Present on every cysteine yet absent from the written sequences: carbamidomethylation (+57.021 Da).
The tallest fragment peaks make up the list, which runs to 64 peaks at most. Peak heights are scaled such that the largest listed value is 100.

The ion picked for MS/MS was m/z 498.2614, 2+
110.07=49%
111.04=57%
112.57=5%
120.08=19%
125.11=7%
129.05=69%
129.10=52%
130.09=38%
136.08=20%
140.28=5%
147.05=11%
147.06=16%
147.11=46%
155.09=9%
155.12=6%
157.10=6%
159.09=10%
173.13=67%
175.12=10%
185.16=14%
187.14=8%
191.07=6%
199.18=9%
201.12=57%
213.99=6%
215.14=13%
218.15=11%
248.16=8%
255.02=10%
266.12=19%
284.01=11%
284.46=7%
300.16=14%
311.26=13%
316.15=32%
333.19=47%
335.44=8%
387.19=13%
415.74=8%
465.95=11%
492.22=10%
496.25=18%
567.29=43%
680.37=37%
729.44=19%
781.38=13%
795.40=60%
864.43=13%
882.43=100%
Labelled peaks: 147.11 y1, 333.19 y2, 496.25 y3, 567.29 y4, 680.37 y5, 795.40 y6, 882.43 y7, 201.12 b2, 316.15 b3, 129.10 y1-H2O, 130.09 y1-NH3, 864.43 y7-H2O, 173.13 a2, 300.16 int DIA, 387.19 int SDIA, 136.08 imm. Y, 159.09 imm. W
Proposed sequence: LSDIAYWK, probability 99%
PTMs: none | Chemical formula: C48H70N10O13 | Precursor error: -4.1 ppm | Protein: Interleukin-1 receptor type 1 (IL1R1, P14778) | Measured neutral mass: 994.508 Da | Order taken from the database: none

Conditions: Taxon: Homo sapiens. The peptide ions were fragmented by HCD.